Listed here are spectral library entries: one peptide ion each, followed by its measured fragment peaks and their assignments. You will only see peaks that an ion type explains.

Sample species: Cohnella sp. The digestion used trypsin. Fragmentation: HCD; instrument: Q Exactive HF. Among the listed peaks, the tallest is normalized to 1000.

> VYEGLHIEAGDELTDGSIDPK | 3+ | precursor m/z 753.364
[
244.166   1000 [y2]
832.406   685 [y8]
731.356   506 [y7]
1313.600   469 [b12]
235.145   373 [a2]
136.076   362 [imm(Y)]
147.113   247 [y1]
129.102   245 [y1-H2O]
945.486   215 [y9]
1184.549   205 [b11]
263.137   196 [b2]
102.055   193 [imm(E)]
616.319   143 [y6]
1426.670   128 [b13]
941.471   125 [b8]
197.128   122 [int. LT-H2O]
226.155   109 [y2-H2O]
657.298   103 [b12^2]
416.703   98 [y8^2]
812.426   97 [b7]
215.139   95 [int. LT]
359.194   94 [y3]
998.963   93 [b19-H2O^2]
1012.505   85 [b9]
]
Probability: 0.99

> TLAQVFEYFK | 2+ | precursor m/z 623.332
[
187.145   1000 [a2]
215.140   431 [b2]
120.081   400 [imm(F)]
1031.520   382 [y8]
733.355   196 [y5]
832.425   186 [y6]
200.103   120 [int. AQ]
147.113   102 [y1]
457.247   95 [y3]
129.103   95 [y1-H2O]
960.483   88 [y7]
101.072   82 [imm(Q)]
943.457   74 [y7-NH3]
294.181   70 [y2]
586.287   68 [y4]
286.178   62 [b3]
130.086   60 [y1-NH3]
157.134   43 [int. LA-CO]
471.740   42 [y7-H2O^2]
185.129   41 [int. LA]
299.172   40 [int. AQV]
136.076   37 [imm(Y)]
414.238   36 [b4]
440.183   29 [int. FEY]
568.277   29 [y4-H2O]
277.120   25 [int. FE]
513.304   24 [b5]
]
Probability: 0.99

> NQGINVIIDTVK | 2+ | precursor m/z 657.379
[
243.109   1000 [b2]
1071.643   976 [y10]
901.537   834 [y8]
688.427   565 [y6]
300.131   526 [b3]
226.083   518 [b2-NH3]
575.342   366 [y5]
147.113   276 [y1]
462.257   264 [y4]
129.103   260 [y1-H2O]
787.499   248 [y7]
1014.629   191 [y9]
283.106   187 [b3-NH3]
347.229   173 [y3]
385.218   138 [a4]
130.087   115 [y1-NH3]
101.072   101 [imm(Q)]
413.216   95 [b4]
396.189   91 [b4-NH3]
327.204   90 [int. INV]
609.303   75 [b6-NH3]
591.351   74 [y11-H2O^2]
884.509   70 [y8-NH3]
299.173   70 [int. QGI]
214.119   69 [int. NV]
384.224   67 [int. GINV]
171.114   63 [int. GI]
246.182   62 [y2]
228.136   59 [int. IN]
626.329   58 [b6]
]
Probability: 0.99

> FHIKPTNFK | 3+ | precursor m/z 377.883
[
129.102   1000 [y1-H2O]
120.081   650 [imm(F)]
110.072   277 [imm(H)]
328.859   241 [y8^3]
606.326   218 [y5]
285.136   205 [b2]
147.113   181 [y1]
130.086   143 [y1-NH3]
492.786   105 [y8^2]
257.139   70 [a2]
509.274   59 [y4]
408.228   57 [y3]
303.666   50 [y5^2]
294.182   46 [y2]
371.879   43 [precursor-H2O^3]
]
Probability: 0.99